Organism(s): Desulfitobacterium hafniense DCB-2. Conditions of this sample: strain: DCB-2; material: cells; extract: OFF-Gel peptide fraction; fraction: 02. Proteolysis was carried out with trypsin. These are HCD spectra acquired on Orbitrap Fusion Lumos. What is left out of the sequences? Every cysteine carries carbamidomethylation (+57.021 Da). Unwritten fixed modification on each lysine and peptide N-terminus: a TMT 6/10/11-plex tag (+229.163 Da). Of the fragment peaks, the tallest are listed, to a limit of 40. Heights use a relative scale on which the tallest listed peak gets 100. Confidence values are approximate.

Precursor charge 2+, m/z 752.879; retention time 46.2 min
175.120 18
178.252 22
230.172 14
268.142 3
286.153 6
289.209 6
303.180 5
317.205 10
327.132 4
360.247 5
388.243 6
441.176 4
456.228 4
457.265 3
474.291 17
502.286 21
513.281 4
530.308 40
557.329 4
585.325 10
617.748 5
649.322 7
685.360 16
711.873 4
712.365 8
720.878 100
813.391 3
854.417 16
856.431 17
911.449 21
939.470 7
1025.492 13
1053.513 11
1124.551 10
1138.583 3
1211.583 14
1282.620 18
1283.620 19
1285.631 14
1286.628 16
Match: SANM[+15.9949]PNDNIQR (confidence 0.99)
PTMs: oxidation on M4 | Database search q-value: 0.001 | Protein match: Probable transcriptional regulatory protein Dhaf_3629 (Dhaf_3629, B8FQV9) | Observed mass: 1503.743 Da | Order not shown by the fragments: P5-D7, N8-I9
Ion assignments: 175.120 -> y1 | 230.172 -> intact tag | 286.153 -> y2-NH3 | 289.209 -> a1 | 303.180 -> y2 | 317.205 -> b1 | 327.132 -> internal PND | 360.247 -> a2 | 388.243 -> b2 | 441.176 -> internal PNDN | 474.291 -> a3 | 502.286 -> b3 | 513.281 -> y4-NH3 | 530.308 -> y4 | 585.325 -> b4-CH4SO | 649.322 -> b4 | 720.878 -> parent-CH4SO++ | 856.431 -> y7 | 911.449 -> b7-CH4SO | 939.470 -> y8-CH4SO | 1025.492 -> b8-CH4SO | 1053.513 -> y9-CH4SO | 1124.551 -> y10-CH4SO | 1138.583 -> b9-CH4SO